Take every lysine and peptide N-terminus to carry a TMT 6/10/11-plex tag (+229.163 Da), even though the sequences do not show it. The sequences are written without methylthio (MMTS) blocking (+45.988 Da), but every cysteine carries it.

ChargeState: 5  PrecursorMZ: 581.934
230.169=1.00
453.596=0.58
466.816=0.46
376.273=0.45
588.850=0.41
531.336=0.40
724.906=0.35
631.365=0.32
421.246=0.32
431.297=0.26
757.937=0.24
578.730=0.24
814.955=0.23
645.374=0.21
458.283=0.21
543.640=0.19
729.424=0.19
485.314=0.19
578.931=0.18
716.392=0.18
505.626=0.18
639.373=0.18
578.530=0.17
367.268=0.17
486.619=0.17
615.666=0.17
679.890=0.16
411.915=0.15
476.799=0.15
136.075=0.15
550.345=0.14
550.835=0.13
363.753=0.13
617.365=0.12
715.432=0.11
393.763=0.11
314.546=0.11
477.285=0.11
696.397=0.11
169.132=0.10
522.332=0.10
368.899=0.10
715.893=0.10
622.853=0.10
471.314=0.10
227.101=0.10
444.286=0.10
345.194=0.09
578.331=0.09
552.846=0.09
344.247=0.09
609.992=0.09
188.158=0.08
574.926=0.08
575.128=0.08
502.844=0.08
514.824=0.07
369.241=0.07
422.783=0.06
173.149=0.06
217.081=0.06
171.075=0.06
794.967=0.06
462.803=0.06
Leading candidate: RKPEYEPVGNTDEAQKK (almost certain)
Modifications: only the fixed ones | Elemental formula: C117[13C]16H217N29[15N]4O38 | Monoisotopic mass: 2904.6480 Da | Bonds covered: 12 of 16 | Residues whose order the peaks leave open: R1-E4, Y5-E6
Peak identities:
230.169=1.00 whole tag
453.596=0.58 b7+++
466.816=0.46 y4++
376.273=0.45 y1
588.850=0.41 y6++
531.336=0.40 y5++
724.906=0.35 y9++
631.365=0.32 b6++
421.246=0.32 b6+++
431.297=0.26 y3++
757.937=0.24 b9++
578.730=0.24 precursor-NH3^5 13C
814.955=0.23 b10++
645.374=0.21 ?
458.283=0.21 ?
543.640=0.19 b10+++
729.424=0.19 b8++
485.314=0.19 b4++
578.931=0.18 precursor-NH3^5 13C2
716.392=0.18 y9-NH3++
505.626=0.18 b9+++
639.373=0.18 y7++
578.530=0.17 precursor-NH3^5
367.268=0.17 y2++
486.619=0.17 b8+++
615.666=0.17 b12+++
679.890=0.16 b7++
411.915=0.15 ?
476.799=0.15 b4-NH3++
136.075=0.15 immonium Y
550.345=0.14 ?
550.835=0.13 ?
363.753=0.13 b2-NH3++
617.365=0.12 ?
715.432=0.11 ?
393.763=0.11 ?
314.546=0.11 ?
477.285=0.11 ?
696.397=0.11 y8++
169.132=0.10 ?
522.332=0.10 y5-H2O++
368.899=0.10 ?
715.893=0.10 y9-H2O++
622.853=0.10 b6-NH3++
471.314=0.10 ?
227.101=0.10 PE internal
444.286=0.10 ?
345.194=0.09 ?
578.331=0.09 precursor-H2O^5
552.846=0.09 ?
344.247=0.09 ?
609.992=0.09 ?
188.158=0.08 ?
574.926=0.08 ?
575.128=0.08 ?
502.844=0.08 ?
514.824=0.07 ?
369.241=0.07 ?
422.783=0.06 y3-NH3++
173.149=0.06 ?
217.081=0.06 TD internal
171.075=0.06 ?
794.967=0.06 ?
462.803=0.06 ?

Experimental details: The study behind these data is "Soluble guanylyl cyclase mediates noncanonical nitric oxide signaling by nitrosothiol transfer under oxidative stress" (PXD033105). Organisms in this study: Mus musculus and Rattus norvegicus. Digestion of the proteins employed trypsin. The mass spectrometer used for acquisition was Q Exactive HF.